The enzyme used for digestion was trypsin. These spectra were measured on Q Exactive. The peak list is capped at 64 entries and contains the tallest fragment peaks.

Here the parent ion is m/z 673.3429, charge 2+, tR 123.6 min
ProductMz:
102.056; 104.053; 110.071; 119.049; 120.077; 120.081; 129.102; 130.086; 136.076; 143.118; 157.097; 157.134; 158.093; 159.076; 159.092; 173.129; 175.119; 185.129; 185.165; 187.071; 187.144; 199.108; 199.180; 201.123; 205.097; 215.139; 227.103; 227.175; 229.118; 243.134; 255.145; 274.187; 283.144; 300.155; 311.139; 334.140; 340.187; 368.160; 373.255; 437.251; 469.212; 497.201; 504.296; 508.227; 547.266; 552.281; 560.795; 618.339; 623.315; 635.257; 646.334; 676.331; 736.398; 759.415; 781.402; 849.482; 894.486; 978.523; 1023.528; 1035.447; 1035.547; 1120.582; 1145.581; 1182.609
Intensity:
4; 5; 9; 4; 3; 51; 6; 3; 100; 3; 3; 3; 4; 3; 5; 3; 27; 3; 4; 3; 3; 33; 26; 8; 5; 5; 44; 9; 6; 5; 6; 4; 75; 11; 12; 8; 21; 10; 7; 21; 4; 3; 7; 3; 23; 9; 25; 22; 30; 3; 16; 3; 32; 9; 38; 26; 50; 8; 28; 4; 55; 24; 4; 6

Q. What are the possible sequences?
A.
  YFGELLADVYR, probability 99%

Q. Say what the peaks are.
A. 102.056 -> imm. E, 120.081 -> imm. F, 136.076 -> imm. Y, 157.134 -> int LA-CO, 158.093 -> y1-NH3, 159.076 -> int GE-CO, 175.119 -> y1, 185.129 -> int LA, 187.071 -> int GE, 205.097 -> int FG, 215.139 -> int EL-CO, 243.134 -> int EL, 283.144 -> a2, 300.155 -> int GEL, 311.139 -> b2, 334.140 -> int FGE, 368.160 -> b3, 437.251 -> y3, 469.212 -> a4, 497.201 -> b4, 552.281 -> y4, 623.315 -> y5, 736.398 -> y6, 849.482 -> y7, 978.523 -> y8, 1035.547 -> y9, 1182.609 -> y10
Probably mixed in: LLPELYNMVVR [z=2] - 227.175 -> b2, 274.187 -> y2, 373.255 -> y3, 504.296 -> y4, 618.339 -> y5, 781.402 -> y6, 894.486 -> y7, 1023.528 -> y8, 1120.582 -> y9